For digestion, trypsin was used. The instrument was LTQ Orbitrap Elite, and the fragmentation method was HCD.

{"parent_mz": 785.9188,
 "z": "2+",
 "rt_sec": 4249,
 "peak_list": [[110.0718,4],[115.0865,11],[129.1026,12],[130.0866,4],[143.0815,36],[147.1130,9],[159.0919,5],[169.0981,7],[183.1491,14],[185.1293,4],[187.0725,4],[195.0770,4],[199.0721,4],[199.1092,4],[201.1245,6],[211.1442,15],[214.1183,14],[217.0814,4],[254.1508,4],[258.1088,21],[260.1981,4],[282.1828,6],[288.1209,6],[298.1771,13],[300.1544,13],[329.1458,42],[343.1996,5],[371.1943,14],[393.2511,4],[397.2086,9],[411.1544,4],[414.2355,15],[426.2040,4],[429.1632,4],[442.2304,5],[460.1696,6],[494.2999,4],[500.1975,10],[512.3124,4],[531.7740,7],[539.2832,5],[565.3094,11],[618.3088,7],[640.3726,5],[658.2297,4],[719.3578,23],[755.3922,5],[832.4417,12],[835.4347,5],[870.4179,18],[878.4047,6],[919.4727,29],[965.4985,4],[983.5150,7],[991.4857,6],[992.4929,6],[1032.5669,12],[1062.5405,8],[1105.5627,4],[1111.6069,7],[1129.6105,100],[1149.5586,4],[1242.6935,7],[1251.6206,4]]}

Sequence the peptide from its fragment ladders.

Since the precursor at m/z 785.9188 has charge 2+, its neutral mass is 1569.823 Da.

The y ladder begins at 19.018 (water plus a proton) and is read from the C-terminus:
y1 147.1130: +128.0952 = K
y2 260.1981: +113.0851 = L/I
y(n) 618.3088: +358.1107 = an unresolved gap
y(n) 719.3578: +101.0490 = T
y(n) 832.4417: +113.0839 = L/I
y(n) 919.4727: +87.0310 = S
y(n) 1032.5669: +113.0942 = L/I
y(n) 1129.6105: +97.0436 = P
y(n) 1242.6935: +113.0830 = L/I
Whole peptide (MH+) minus the last y ion: 328.14 = an unresolved gap

b series, N-terminal residue first, counted from a proton (1.007):
b2 143.0815: +142.0742 = maybe A + A
b3 214.1183: +71.0368 = A
b4 329.1458: +115.0275 = D
b5 442.2304: +113.0846 = L/I
b6 539.2832: +97.0528 = P

What the steps support is [142.0742 Da]ADLPLSLT[358.1107 Da]LK; they leave the rest open. Each L may be isoleucine.

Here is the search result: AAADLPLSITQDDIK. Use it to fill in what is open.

AA accounts for the 142.0742 gap (calc. 142.074).
QDD accounts for the 358.1107 gap (calc. 358.112).
Calculated mass 1569.825 Da; observed 1569.823 Da.

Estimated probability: 0.99
Fragment matches: 115.09 -> a2 | 129.10 -> y1-H2O | 130.09 -> y1-NH3 | 143.08 -> b2 | 147.11 -> y1 | 183.15 -> internal LP-CO | 187.07 -> internal AD | 201.12 -> internal LS | 211.14 -> internal LP | 214.12 -> b3 | 258.11 -> internal AAD | 260.20 -> y2 | 298.18 -> internal PLS | 300.15 -> internal ADL | 329.15 -> b4 | 343.20 -> internal ITQ | 371.19 -> internal AADL | 397.21 -> internal ADLP | 414.24 -> a5 | 442.23 -> b5 | 460.17 -> internal TQDD | 539.28 -> b6 | 565.31 -> y10 2+ | 618.31 -> y5 | 719.36 -> y6 | 832.44 -> y7 | 919.47 -> y8 | 1032.57 -> y9 | 1111.61 -> y10-H2O | 1129.61 -> y10 | 1242.69 -> y11